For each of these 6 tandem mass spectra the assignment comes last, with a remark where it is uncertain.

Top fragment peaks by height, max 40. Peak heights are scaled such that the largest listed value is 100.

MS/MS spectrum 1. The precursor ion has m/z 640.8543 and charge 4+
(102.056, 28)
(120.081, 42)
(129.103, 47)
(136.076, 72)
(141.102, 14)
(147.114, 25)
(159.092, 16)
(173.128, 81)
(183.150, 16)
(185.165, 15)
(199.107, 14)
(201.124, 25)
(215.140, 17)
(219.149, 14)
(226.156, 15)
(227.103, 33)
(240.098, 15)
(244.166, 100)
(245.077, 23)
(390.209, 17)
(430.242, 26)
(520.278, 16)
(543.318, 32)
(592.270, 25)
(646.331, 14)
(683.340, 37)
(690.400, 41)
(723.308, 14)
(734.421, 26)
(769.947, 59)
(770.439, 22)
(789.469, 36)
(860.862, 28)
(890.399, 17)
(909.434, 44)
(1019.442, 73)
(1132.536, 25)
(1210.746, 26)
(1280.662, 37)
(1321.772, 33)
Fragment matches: 102.056 imm. E, 129.103 y_1-H2O, 136.076 imm. Y, 147.114 y_1, 226.156 y_2-H2O, 244.166 y_2, 520.278 b_4, 543.318 y_5, 683.340 b_5, 734.421 y_13 2+, 769.947 y_14 2+, 909.434 b_7, 1210.746 y_11, 1321.772 y_12-NH3
Call: YKEVYPELAEQLELAIKGELPK
Match confidence: 90%
Elemental formula: C119H190N26O36; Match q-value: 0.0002; Order not shown by the fragments: Y1-V4, P6-E7, E10-Q11, L12-K17, G18-L20

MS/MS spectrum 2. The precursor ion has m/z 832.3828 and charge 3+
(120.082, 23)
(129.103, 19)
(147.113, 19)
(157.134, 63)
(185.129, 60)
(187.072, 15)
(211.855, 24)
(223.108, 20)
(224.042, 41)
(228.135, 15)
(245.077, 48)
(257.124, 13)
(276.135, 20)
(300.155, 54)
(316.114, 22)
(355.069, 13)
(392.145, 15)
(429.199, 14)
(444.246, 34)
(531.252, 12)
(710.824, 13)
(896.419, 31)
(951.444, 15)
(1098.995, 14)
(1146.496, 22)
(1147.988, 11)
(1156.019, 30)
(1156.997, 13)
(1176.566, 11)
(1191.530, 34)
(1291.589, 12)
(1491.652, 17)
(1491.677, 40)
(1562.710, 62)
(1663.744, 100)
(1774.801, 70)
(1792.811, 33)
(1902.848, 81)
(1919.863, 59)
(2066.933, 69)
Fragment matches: 120.082 imm. F, 129.103 y_1-H2O, 147.113 y_1, 157.134 a_2, 185.129 b_2, 187.072 int. AD, 245.077 int. DE, 257.124 int. QQ, 276.135 int. FQ, 300.155 b_3, 316.114 int. ADE, 392.145 int. DEF, 429.199 b_4, 444.246 y_4, 710.824 y_12 2+, 896.419 y_16 2+, 951.444 y_17-H2O 2+, 1156.019 y_20 2+, 1176.566 y_10, 1191.530 y_21 2+, 1291.589 y_11, 1491.677 y_13, 1562.710 y_14, 1663.744 y_15, 1774.801 y_16-NH3, 1902.848 y_17-NH3, 1919.863 y_17, 2066.933 y_18
Call: IADEFQQTAAEDDEQGRFPAEK
Match confidence: 99%
Elemental formula: C106H159N29O41; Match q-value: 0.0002; Order not shown by the fragments: D13-F18, P19-E21

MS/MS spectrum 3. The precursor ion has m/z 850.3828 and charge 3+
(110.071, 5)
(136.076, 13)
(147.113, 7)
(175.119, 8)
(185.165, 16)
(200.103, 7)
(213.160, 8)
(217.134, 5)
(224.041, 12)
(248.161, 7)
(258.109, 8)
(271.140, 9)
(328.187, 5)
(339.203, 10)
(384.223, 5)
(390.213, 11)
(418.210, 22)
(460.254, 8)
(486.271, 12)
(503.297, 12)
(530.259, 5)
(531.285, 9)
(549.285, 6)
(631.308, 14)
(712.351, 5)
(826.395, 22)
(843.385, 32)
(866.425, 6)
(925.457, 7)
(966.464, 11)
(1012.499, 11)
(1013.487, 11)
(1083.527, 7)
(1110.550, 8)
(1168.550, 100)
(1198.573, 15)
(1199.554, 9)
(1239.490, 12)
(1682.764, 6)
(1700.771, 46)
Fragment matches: 110.071 imm. H, 136.076 imm. Y, 147.113 y_1, 843.385 y_15 2+, 866.425 y_8, 1013.487 y_9, 1110.550 y_10
Call: EDGVHYYC[+71.0371]NISSPFAYDGEAIK
Match confidence: 60%

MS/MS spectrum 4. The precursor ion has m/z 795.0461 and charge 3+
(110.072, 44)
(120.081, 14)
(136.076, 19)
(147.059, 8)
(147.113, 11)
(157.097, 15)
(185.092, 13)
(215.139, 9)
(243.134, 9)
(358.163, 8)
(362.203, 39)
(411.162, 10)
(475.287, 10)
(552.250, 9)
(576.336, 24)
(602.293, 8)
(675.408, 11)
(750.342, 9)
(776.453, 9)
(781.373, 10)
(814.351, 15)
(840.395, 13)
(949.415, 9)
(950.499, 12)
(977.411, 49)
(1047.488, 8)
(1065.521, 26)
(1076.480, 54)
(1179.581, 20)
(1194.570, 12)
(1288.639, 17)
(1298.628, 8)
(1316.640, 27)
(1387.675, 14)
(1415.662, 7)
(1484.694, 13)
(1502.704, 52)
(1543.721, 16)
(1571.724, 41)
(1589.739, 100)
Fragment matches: 110.072 imm. H, 120.081 imm. F, 136.076 imm. Y, 147.113 y_1, 215.139 int. TI, 243.134 int. LE, 358.163 int. LED, 362.203 y_3, 475.287 y_4, 552.250 b_6, 576.336 y_5, 675.408 y_6, 776.453 y_7, 814.351 b_8, 949.415 a_9, 950.499 y_8, 977.411 b_9, 1065.521 y_9, 1076.480 b_10, 1194.570 y_10
Call: NSGGHVFDYVLEDC[+71.0371]TVTISQK
Match confidence: 90%

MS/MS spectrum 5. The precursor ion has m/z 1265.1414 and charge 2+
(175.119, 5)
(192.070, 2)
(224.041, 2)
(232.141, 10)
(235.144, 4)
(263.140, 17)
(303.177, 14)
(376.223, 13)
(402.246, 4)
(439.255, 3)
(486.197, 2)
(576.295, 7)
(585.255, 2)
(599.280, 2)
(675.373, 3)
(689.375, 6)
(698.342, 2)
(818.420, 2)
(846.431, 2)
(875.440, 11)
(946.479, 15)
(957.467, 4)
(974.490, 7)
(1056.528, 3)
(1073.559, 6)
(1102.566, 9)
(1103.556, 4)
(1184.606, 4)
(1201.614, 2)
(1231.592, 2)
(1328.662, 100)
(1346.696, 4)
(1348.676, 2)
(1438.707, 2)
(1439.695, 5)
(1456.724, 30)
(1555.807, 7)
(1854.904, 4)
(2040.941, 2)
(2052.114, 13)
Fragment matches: 175.119 y_1, 232.141 y_2, 235.144 a_2, 263.140 b_2, 303.177 y_3, 376.223 b_3, 402.246 y_4, 576.295 y_5, 675.373 b_6, 689.375 y_6, 818.420 y_7, 846.431 b_8, 875.440 y_8, 946.479 y_9, 957.467 b_9-NH3, 974.490 b_9, 1056.528 b_10-NH3, 1073.559 b_10, 1102.566 y_11, 1184.606 b_11-NH3, 1201.614 b_11, 1231.592 y_12, 1328.662 y_13, 1438.707 y_14-H2O, 1439.695 y_14-NH3, 1456.724 y_14, 1555.807 y_15, 1854.904 y_18
Call: VYILGEGNQVQPEGVAGELC[+71.0371]VAGR
Match confidence: 90%

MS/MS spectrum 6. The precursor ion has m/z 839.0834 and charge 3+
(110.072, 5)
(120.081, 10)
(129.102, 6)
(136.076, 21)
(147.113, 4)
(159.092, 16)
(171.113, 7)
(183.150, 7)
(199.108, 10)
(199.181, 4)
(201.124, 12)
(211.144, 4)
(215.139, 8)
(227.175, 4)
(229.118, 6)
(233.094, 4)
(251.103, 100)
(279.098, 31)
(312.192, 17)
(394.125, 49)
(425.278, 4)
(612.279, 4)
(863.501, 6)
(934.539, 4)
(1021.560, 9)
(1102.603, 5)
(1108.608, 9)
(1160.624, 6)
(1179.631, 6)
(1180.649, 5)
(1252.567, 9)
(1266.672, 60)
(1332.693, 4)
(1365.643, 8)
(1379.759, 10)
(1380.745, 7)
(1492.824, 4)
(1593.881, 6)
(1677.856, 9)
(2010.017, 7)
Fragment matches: 129.102 y_1-H2O, 136.076 imm. Y, 147.113 y_1, 159.092 imm. W, 199.181 int. LI-CO, 201.124 int. IS, 215.139 int. TL, 227.175 int. LI, 229.118 int. DL, 233.094 int. MT, 251.103 a_2, 279.098 b_2, 394.125 b_3, 863.501 y_8, 934.539 y_9, 1021.560 y_10, 1108.608 y_11, 1179.631 y_12, 1266.672 y_13, 1379.759 y_14, 1492.824 y_15, 1593.881 y_16
Call: DYDLNDWTLISASSAAMTATLKK
Match confidence: 99%
Elemental formula: C110H175N27O38S; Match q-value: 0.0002; Order not shown by the fragments: D1-Y2, L4-W7, A16-K22

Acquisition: The biological material was derived from Bacillus subtilis subsp. subtilis str. 168. In-cell crosslinking mass spectrometry (DSSO crosslinker) and co-fractionation mass spectrometry were combined to identify protein–protein interactions in Bacillus subtilis 168. The interactions were then modelled with AlphaFold-Multimer. A whole-cell label-free proteome of untreated cells was used to estimate protein abundance. Cells lysed with lysozyme and sonication, proteins precipitated with chloroform/methanol, reduced, alkylated with acrylamide and digested with LysC/trypsin, then cleaned on C18 StageTips; 90 min reversed-phase nanoLC on a Q Exactive HF with HCD. The sample: strain: 168. Enzyme: trypsin.